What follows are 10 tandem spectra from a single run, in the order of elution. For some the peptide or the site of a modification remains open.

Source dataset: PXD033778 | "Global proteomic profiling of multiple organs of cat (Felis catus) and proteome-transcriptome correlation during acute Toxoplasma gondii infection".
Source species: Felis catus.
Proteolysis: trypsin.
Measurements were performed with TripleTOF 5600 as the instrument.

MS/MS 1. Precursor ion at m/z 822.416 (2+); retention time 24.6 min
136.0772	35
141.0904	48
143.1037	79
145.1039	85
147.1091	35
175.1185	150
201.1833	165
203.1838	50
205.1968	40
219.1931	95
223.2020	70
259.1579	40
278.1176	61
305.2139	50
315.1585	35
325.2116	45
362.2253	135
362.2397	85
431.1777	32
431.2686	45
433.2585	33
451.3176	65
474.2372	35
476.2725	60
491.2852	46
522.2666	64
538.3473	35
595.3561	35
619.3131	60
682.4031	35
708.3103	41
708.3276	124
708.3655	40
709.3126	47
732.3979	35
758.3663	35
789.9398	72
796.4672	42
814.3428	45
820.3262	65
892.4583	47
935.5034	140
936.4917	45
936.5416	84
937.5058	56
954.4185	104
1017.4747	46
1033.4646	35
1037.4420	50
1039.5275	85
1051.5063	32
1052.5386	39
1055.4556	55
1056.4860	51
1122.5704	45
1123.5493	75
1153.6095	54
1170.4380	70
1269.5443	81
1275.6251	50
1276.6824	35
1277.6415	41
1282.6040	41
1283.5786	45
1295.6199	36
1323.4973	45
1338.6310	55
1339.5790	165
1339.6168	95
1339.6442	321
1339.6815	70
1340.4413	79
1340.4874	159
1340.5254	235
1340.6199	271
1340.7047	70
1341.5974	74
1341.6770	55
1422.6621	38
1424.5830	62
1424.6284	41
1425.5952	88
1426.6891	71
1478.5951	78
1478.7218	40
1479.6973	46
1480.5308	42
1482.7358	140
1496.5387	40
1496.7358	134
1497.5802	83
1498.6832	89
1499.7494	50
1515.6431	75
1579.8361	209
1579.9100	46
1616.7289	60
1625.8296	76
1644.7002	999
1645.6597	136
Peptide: no reliable match
Measured neutral mass: 1642.817 Da

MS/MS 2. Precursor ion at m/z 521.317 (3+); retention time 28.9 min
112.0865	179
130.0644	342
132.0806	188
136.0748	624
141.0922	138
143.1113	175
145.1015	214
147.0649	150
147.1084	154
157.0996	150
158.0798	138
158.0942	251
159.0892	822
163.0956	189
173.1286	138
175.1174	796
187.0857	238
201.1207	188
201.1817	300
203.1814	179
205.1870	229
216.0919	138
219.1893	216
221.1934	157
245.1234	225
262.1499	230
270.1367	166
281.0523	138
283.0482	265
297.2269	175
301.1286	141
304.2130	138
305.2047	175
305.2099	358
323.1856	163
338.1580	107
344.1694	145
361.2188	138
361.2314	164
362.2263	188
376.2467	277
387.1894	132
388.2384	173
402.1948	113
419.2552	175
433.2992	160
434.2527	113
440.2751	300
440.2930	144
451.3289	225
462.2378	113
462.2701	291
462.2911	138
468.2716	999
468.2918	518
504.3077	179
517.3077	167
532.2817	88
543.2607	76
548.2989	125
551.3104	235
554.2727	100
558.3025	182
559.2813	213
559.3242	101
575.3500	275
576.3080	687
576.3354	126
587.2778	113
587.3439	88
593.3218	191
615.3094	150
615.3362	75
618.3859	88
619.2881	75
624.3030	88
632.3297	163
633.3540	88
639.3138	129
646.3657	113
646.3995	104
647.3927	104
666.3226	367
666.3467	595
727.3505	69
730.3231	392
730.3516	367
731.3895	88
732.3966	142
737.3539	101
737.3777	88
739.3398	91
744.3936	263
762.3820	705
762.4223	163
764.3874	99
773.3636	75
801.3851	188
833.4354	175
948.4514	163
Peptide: no peptide assigned
Measured neutral mass: 1560.929 Da

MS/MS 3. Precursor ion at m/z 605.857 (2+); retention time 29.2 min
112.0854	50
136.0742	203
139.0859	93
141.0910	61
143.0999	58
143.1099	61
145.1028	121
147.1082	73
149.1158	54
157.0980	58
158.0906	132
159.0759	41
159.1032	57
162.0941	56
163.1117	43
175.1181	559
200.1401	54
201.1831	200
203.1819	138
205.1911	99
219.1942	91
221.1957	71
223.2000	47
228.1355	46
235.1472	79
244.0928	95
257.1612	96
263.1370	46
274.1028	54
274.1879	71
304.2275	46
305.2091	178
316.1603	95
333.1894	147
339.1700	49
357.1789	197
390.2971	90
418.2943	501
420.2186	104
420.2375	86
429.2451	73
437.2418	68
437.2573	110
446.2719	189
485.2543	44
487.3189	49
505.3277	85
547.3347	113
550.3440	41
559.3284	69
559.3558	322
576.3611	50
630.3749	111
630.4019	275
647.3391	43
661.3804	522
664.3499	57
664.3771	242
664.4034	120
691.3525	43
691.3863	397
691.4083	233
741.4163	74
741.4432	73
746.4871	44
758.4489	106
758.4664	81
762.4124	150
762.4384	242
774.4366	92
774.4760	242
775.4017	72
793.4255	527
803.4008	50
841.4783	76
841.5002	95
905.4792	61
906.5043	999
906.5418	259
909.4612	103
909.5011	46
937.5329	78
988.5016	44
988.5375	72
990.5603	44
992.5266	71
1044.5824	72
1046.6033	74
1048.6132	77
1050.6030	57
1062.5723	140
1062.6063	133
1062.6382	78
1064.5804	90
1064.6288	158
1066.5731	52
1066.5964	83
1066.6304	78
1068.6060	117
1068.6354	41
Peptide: (+304.21)-IENIYVR
Est. probability: 99%
Mods: an iTRAQ 8-plex tag on the N-terminus | Measured neutral mass: 1209.699 Da
Explained peaks: 136.0742 Imm-Y, 158.0906 y1-NH3, 175.1181 y1, 257.1612 y2-NH3, 274.1879 y2, 357.1789 internal ENI, 390.2971 a1, 418.2943 b1, 420.2186 y3-NH3, 437.2573 y3, 547.3347 b2, 550.3440 y4, 647.3391 y5-NH3, 661.3804 b3, 664.3771 y5, 774.4760 b4, 775.4017 y6-H2O, 793.4255 y6, 937.5329 b5

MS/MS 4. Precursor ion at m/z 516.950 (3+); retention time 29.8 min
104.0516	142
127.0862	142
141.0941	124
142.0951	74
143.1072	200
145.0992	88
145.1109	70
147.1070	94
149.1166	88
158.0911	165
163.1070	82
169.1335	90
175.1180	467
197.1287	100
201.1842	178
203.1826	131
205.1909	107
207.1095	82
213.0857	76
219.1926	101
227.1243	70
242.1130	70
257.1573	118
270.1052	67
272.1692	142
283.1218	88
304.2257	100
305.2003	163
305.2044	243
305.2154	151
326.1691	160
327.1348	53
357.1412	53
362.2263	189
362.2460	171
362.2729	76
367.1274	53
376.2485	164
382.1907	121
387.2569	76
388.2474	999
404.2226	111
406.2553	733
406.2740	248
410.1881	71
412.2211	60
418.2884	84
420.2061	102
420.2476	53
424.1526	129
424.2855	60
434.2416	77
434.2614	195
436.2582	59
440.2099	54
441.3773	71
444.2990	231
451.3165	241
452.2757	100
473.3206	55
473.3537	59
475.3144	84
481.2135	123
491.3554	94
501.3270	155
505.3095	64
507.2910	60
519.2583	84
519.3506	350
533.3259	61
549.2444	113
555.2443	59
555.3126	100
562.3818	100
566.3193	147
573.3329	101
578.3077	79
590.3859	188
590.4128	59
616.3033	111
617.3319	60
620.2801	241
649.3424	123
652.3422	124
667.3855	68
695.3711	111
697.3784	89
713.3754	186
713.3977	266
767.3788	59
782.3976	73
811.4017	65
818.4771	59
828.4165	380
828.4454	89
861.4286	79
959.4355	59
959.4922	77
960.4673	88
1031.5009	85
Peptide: unassigned
Measured neutral mass: 1547.828 Da

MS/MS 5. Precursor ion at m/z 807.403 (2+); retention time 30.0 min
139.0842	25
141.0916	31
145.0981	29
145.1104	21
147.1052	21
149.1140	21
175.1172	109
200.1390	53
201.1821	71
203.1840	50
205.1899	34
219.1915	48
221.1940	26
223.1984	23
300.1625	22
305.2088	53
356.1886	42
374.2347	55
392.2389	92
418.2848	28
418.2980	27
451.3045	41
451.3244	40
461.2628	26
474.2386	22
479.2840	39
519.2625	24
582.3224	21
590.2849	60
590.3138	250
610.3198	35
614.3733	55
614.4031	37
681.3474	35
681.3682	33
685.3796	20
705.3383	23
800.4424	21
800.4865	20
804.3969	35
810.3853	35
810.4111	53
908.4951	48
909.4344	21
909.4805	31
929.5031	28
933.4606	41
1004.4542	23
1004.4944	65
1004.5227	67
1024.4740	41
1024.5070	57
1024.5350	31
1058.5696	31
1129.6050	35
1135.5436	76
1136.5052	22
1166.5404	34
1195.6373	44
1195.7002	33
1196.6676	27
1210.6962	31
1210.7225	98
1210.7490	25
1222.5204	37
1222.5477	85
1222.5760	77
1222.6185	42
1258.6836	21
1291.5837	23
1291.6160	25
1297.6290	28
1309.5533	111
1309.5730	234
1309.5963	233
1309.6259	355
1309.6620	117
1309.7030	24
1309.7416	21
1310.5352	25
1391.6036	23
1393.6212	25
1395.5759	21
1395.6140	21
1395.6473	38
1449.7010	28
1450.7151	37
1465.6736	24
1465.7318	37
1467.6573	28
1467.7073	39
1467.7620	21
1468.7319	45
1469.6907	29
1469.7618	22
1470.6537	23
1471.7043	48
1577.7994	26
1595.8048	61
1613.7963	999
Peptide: no reliable match
Measured neutral mass: 1612.791 Da

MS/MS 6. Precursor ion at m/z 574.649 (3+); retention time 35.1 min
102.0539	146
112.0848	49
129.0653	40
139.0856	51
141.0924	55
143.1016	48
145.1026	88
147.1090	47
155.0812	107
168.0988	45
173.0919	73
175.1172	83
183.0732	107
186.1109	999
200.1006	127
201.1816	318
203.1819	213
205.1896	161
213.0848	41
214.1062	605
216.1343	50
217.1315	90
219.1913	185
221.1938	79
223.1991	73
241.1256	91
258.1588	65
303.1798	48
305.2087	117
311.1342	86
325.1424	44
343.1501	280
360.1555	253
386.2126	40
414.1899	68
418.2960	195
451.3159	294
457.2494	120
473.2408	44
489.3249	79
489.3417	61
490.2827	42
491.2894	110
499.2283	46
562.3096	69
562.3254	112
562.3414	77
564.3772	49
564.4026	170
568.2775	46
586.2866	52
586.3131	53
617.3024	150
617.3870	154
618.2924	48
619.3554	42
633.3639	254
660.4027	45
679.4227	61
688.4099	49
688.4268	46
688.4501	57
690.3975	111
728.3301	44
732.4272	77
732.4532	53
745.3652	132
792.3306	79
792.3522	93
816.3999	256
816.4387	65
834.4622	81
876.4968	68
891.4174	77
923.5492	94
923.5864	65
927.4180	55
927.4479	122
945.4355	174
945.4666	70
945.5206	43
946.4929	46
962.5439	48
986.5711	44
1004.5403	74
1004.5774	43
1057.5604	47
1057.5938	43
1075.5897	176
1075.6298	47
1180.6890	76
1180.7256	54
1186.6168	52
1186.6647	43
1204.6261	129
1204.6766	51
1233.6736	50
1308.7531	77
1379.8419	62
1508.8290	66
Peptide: (+304.21)-WAAVVVSSGEEQR
Est. probability: 90%
Mods: an iTRAQ 8-plex tag on the N-terminus | Measured neutral mass: 1720.925 Da
Explained peaks: 102.0539 Imm-E, 175.1172 y1, 303.1798 y2, 305.2087 tag ion, 491.2894 b1, 562.3254 b2, 618.2924 y5, 633.3639 b3, 732.4272 b4, 792.3522 y7, 891.4174 y8

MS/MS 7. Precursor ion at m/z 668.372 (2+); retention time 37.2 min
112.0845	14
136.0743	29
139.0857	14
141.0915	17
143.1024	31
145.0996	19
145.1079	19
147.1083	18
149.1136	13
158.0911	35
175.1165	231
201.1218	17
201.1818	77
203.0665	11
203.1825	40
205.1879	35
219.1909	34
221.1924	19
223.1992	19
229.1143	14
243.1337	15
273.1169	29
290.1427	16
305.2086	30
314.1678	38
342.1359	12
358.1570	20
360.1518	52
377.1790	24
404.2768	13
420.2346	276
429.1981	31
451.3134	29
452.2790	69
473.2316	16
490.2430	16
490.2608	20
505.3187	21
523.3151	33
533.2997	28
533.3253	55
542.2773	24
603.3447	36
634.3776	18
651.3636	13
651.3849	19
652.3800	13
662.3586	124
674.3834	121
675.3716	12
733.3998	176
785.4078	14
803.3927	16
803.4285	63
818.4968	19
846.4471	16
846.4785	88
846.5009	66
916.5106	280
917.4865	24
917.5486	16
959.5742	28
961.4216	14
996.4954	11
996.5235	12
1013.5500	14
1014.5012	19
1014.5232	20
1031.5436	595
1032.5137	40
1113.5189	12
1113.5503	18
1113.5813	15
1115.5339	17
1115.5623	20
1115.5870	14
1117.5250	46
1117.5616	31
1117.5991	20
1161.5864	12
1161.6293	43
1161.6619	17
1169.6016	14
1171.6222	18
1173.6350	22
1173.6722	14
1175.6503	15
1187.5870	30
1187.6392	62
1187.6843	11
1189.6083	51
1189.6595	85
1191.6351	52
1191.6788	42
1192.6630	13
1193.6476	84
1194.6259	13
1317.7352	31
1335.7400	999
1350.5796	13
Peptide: (+304.21)-DLEALISDR
Est. probability: 99%
Mods: an iTRAQ 8-plex tag on the N-terminus | Measured neutral mass: 1334.729 Da
Explained peaks: 158.0911 y1-NH3, 175.1165 y1, 273.1169 y2-NH3, 290.1427 y2, 314.1678 internal LEA, 360.1518 y3-NH3, 377.1790 y3, 420.2346 b1, 473.2316 y4-NH3, 490.2608 y4, 505.3187 a2, 533.3253 b2, 603.3447 y5, 634.3776 a3, 662.3586 b3, 674.3834 y6, 733.3998 b4, 785.4078 y7-H2O, 803.4285 y7, 846.4785 b5, 916.5106 y8, 959.5742 b6, 1161.6293 b8, 1335.7400 parent

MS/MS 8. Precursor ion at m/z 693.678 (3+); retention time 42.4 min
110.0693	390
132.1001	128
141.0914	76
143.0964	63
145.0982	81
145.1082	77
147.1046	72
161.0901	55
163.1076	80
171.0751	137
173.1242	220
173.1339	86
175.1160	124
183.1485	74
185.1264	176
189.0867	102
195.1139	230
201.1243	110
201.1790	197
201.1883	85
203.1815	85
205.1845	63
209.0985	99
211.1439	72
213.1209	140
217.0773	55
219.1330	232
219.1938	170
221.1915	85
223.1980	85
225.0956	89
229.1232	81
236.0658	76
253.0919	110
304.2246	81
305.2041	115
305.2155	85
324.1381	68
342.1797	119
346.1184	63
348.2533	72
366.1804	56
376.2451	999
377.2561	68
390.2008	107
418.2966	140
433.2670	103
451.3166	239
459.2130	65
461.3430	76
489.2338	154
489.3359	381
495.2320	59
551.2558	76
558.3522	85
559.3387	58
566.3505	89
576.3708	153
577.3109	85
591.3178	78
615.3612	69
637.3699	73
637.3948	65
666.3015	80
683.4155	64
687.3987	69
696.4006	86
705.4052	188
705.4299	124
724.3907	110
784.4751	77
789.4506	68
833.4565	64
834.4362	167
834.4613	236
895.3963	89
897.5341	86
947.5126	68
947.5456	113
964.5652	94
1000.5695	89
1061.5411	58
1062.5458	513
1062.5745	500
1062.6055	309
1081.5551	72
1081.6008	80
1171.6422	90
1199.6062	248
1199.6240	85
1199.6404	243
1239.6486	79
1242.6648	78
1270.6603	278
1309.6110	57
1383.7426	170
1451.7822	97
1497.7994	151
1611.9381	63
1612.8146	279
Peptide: (+304.21)-AISEELDHALNDM(+15.99)TSI
Est. probability: 50%
Other candidates: (+304.21)-AISEELDHALNDM(+15.99)TSL - 50%
These differ only by I and L, which have the same mass.
Measured neutral mass: 2078.012 Da
Explained peaks for the leading candidate: 110.0693 Imm-H, 132.1001 y1, 201.1243 y2-H2O, 219.1330 y2, 305.2155 tag ion, 348.2533 a1, 366.1804 internal LDH, 376.2451 b1, 459.2130 internal ISEE, 461.3430 a2, 489.3359 b2, 558.3522 b3-H2O, 576.3708 b3, 591.3178 b8-H2O++, 687.3987 b4-H2O, 705.4052 b4, 834.4613 b5, 947.5456 b6, 1062.5745 b7, 1199.6240 b8, 1242.6648 a9, 1270.6603 b9, 1383.7426 b10, 1497.7994 b11, 1612.8146 b12

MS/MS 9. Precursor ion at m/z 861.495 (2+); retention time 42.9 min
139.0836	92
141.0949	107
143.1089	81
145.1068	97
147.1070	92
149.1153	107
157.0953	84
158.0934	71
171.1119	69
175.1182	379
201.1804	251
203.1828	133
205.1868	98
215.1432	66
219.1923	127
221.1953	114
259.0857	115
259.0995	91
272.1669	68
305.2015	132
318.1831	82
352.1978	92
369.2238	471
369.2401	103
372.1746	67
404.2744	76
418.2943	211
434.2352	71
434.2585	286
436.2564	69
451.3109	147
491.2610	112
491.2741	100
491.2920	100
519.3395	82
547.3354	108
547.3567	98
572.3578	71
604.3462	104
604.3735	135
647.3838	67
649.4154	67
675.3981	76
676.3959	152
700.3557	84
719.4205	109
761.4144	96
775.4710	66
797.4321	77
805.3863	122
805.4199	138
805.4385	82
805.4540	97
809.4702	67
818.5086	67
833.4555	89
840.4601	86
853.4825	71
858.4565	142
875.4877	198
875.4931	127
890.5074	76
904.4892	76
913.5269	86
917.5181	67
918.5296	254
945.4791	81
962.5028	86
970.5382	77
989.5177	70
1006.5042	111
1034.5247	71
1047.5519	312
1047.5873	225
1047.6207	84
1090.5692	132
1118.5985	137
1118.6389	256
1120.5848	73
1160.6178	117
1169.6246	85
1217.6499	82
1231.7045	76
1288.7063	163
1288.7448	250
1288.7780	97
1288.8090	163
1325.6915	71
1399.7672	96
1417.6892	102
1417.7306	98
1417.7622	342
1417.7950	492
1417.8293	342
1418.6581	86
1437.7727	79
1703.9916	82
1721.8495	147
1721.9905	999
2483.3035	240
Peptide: (+304.21)-EGIAQTVFLGLNR
Est. probability: 90%
Mods: an iTRAQ 8-plex tag on the N-terminus | Measured neutral mass: 1720.975 Da
Explained peaks: 158.0934 y1-NH3, 175.1182 y1, 434.2585 b1, 491.2741 b2, 572.3578 y5, 675.3981 b4, 719.4205 y6, 904.4892 b6, 1047.5873 y9, 1118.6389 y10, 1231.7045 y11, 1288.7448 y12, 1721.9905 parent

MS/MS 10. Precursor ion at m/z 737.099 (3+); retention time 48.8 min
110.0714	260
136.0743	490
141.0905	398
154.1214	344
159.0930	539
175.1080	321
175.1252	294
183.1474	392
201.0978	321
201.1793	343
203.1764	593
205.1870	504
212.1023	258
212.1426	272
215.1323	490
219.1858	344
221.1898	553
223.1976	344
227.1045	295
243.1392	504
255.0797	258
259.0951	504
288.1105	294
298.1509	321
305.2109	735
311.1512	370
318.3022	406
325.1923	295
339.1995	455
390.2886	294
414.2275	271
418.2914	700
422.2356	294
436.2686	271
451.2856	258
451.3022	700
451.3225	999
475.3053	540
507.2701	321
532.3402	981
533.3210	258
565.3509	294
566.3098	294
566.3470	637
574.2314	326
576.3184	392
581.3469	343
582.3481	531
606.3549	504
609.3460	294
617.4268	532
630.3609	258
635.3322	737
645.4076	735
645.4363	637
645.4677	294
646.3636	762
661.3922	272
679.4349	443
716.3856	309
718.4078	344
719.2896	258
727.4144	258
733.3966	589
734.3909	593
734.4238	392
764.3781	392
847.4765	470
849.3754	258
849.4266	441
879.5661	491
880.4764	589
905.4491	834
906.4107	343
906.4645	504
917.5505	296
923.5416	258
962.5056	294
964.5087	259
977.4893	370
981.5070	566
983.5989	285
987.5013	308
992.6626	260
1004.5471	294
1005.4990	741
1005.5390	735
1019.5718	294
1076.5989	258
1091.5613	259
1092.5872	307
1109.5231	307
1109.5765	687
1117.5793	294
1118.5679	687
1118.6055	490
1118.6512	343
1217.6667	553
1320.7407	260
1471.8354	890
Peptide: not identified
Measured neutral mass: 2208.275 Da